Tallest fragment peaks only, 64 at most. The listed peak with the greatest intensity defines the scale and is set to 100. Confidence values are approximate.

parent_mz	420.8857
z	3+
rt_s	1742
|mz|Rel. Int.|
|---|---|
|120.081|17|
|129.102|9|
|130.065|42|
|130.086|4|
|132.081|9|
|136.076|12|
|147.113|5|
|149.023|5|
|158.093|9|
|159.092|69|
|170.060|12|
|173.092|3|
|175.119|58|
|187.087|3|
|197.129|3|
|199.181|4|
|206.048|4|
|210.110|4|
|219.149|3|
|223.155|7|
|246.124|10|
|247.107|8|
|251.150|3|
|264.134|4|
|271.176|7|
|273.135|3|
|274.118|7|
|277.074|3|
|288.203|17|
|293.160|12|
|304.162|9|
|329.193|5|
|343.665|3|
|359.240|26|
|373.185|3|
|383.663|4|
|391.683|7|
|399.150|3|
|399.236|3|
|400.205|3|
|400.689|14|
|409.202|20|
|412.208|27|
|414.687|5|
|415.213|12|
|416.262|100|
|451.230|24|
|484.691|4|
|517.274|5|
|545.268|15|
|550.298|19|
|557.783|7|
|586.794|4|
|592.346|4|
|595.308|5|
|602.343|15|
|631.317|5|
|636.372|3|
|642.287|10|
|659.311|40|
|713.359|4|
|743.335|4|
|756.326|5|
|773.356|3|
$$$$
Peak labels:
175.119	y1 +R
288.203	y2 +L
359.240	y3 +A
416.262	y4 +G
602.343	y5 +W
595.308	y10^2
173.092	b2 +AT
329.193	b3 +R
545.268	b5 +SE
273.135	b5^2
659.311	b6 +N
158.093	y1-NH3
271.176	y2-NH3
399.236	y4-NH3
293.160	y5-NH3^2
586.794	y10-NH3^2
264.134	b5-H2O^2
642.287	b6-NH3
414.687	b7-NH3^2
517.274	a5
631.317	a6
415.213	prec-NH3^3
373.185	int(RSE)
159.092	Imm-W
Potential peptides:
1) ATRSENWGALR | very high
Mods: none | Explained intensity: 56% | Cleavages seen: 9 of 10 | Source protein: Phakinin (BFSP2, Q28177) | Species: Bos taurus | Order not fixed by the main ion series: S4-E5

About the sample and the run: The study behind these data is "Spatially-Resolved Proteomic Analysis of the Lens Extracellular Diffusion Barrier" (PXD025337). The sample originates from Bos taurus. Laser capture microdissection of three cortical regions; soluble and insoluble fractions prepared; reduction, alkylation, Lys-C/trypsin digestion; LC-MS/MS on Q Exactive Plus. Sample details: material: lens cortex (laser capture microdissected). Proteins were cut into peptides with trypsin. Run on Q Exactive Plus, fragmented with HCD.